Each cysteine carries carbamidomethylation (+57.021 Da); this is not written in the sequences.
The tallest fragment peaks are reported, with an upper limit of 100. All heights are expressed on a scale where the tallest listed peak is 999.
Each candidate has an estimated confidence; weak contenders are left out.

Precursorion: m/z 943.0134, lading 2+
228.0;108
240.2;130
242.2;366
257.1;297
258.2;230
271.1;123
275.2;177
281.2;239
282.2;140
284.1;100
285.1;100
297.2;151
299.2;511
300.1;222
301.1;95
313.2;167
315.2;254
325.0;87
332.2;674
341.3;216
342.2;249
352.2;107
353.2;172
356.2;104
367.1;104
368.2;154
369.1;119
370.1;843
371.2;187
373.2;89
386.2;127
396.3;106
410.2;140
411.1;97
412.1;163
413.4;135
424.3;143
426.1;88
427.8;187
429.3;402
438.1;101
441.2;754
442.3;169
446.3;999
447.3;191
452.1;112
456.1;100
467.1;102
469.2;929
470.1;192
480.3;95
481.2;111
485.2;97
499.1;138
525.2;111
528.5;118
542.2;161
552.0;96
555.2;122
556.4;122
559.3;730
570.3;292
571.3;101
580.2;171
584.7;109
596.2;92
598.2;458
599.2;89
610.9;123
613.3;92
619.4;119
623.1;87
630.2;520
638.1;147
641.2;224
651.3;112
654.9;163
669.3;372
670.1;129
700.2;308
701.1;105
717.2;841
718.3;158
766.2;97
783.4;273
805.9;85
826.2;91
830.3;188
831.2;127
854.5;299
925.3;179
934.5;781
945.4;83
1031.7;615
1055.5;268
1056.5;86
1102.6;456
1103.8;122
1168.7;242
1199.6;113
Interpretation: KGLAVEANASNISALNGQK
Posterior probability: 99%
Competing matches: n/a
Molecular formula: C79H137N25O28 | Explained intensity: 55% | Bonds covered: 14 of 18 | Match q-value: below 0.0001 | Organism: Bacillus subtilis | Precursor neutral mass: 1884.012 Da | Order not shown by the fragments: K1-L3, S10-N11, Q18-K19
Peak identities: 275.2 y(2), 332.2 y(3), 446.3 y(4), 559.3 y(5), 630.2 y(6), 717.2 y(7), 830.3 y(8), 1031.7 y(10), 1102.6 y(11), 299.2 b(3), 370.1 b(4), 469.2 b(5), 598.2 b(6), 669.3 b(7), 783.4 b(8), 854.5 b(9), 1055.5 b(11), 1168.7 b(12), 257.1 y(2)-H2O, 281.2 b(3)-H2O, 352.2 b(4)-H2O, 353.2 b(4)-NH3, 452.1 b(5)-NH3, 580.2 b(6)-H2O, 651.3 b(7)-H2O, 271.1 a(3), 342.2 a(4), 570.3 a(6), 371.2 b(4) isotope, 447.3 y(4) isotope, 470.1 b(5) isotope, 599.2 b(6) isotope, 670.1 b(7) isotope, 718.3 y(7) isotope, 831.2 y(8) isotope, 1056.5 b(11) isotope

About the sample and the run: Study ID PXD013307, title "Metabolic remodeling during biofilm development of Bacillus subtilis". Taxonomy: Bacillus subtilis subsp. subtilis NCIB 3610 = ATCC 6051 = DSM 10. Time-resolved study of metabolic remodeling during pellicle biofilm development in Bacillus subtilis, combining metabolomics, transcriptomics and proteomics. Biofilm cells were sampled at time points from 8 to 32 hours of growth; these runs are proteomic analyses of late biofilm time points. Sample details: strain: NCIB 3610; material: pellicle biofilm cells; time: 32 h. The protease used was trypsin. Which fragmentation method? HCD. MS2 resolution: low (0.5 m/z tolerance).